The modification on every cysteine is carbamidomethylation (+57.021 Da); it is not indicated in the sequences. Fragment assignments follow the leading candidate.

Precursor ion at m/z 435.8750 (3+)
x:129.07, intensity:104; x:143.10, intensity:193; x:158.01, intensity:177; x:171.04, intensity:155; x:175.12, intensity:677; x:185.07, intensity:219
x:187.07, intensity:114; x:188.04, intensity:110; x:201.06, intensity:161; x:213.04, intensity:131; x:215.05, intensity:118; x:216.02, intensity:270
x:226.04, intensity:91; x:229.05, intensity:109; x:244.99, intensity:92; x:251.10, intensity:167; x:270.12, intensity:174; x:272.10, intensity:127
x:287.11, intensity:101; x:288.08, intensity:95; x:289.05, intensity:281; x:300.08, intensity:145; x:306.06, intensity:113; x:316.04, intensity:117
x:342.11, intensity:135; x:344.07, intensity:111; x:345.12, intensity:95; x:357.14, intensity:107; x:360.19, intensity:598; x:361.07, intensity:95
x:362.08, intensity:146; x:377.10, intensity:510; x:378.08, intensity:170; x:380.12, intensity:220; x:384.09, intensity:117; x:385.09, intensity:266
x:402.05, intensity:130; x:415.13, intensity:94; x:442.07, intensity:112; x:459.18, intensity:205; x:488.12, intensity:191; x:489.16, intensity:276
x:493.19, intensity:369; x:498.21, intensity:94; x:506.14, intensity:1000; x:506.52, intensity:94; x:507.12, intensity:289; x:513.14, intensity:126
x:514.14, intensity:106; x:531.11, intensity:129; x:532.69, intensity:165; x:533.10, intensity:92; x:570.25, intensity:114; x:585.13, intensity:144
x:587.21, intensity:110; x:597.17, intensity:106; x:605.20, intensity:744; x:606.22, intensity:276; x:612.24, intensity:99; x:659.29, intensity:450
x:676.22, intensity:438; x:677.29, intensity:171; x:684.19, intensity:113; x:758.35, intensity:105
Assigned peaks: {"y1-NH3": 158.01, "y1": 175.12, "b2": 216.02, "b3": 287.11, "y2-NH3": 289.05, "y2": 306.06, "y3": 377.10, "y3 isotope": 378.08, "b4-H2O": 384.09, "b4-NH3": 385.09, "b4": 402.05, "y4-H2O": 488.12, "y4-NH3": 489.16, "y4": 506.14, "b5-H2O": 513.14, "b5": 531.11, "y5-H2O or y11-H2O++": 587.21, "y5": 605.20, "y5 isotope": 606.22, "y6": 676.22, "y6 isotope": 677.29}
Likeliest peptide: NTADEVAVEAMR (99%)
Mass error: +0.1 ppm; Explained intensity: 48%; Bond coverage: 10 of 11; Protein match: D-fructose 1,6-bisphosphatase class 2/sedoheptulose 1,7-bisphosphatase (Tery_0948, Q117I5); Location: 30-41; Protein's organism: Trichodesmium erythraeum

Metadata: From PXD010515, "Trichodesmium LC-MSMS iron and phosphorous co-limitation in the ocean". Biological source: Trichodesmium erythraeum IMS101. Recorded for this sample: strain: IMS101. Proteolysis: trypsin. Which instrument? Orbitrap Fusion. MS2 resolution: low (0.5 m/z tolerance).